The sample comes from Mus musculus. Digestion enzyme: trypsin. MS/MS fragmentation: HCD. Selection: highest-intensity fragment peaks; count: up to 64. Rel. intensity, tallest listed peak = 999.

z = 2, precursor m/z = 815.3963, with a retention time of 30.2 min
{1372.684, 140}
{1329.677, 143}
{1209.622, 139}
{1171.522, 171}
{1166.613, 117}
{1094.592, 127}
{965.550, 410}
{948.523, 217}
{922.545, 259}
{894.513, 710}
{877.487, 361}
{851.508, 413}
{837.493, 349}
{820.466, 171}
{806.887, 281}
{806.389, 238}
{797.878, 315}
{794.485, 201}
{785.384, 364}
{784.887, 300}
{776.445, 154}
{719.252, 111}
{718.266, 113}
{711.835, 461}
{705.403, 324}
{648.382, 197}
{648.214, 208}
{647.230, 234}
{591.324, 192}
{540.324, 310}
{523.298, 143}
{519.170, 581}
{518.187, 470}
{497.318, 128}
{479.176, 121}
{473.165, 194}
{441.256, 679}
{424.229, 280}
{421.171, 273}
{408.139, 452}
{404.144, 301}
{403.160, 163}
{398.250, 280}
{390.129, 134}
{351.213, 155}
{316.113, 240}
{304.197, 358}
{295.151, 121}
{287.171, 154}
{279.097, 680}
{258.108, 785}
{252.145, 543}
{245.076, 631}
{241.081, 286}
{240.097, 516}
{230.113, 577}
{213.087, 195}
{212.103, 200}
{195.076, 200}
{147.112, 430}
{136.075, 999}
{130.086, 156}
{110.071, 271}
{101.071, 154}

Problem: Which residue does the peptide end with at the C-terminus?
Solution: Residue: lysine (K).

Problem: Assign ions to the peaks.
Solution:
147.112	y1
304.197	y2
441.256	y3
540.324	y4
837.493	y7
894.513	y8
965.550	y9
1094.592	y10
1209.622	y11
1372.684	y12
258.108	b2
421.171	b3
130.086	y1-NH3
287.171	y2-NH3
424.229	y3-NH3
523.298	y4-NH3
820.466	y7-NH3
877.487	y8-NH3
948.523	y9-NH3
240.097	b2-H2O
241.081	b2-NH3
403.160	b3-H2O
404.144	b3-NH3
518.187	b4-H2O
519.170	b4-NH3
647.230	b5-H2O
648.214	b5-NH3
718.266	b6-H2O
719.252	b6-NH3
1171.522	b11-H2O
101.071	a1
230.113	a2
806.389	precursor-H2O²⁺
806.887	precursor-NH3²⁺
245.076	int DE
279.097	int YD
295.151	int HR[Deamidated]
316.113	int DEA
390.129	int EYD-H2O
408.139	int EYD
479.176	int YDEA
110.071	Imm-H
136.075	Imm-Y

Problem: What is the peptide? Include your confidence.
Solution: QEYDEAGPSIVHR[Deamidated]K (0.90)

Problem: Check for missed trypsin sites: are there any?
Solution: None present.

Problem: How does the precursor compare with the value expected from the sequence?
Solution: The calculated value is m/z 815.3970, and the resulting error is -0.9 ppm.

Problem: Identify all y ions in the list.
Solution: y1, y2, y3, y4, y7, y8, y9, y10, y11 and y12.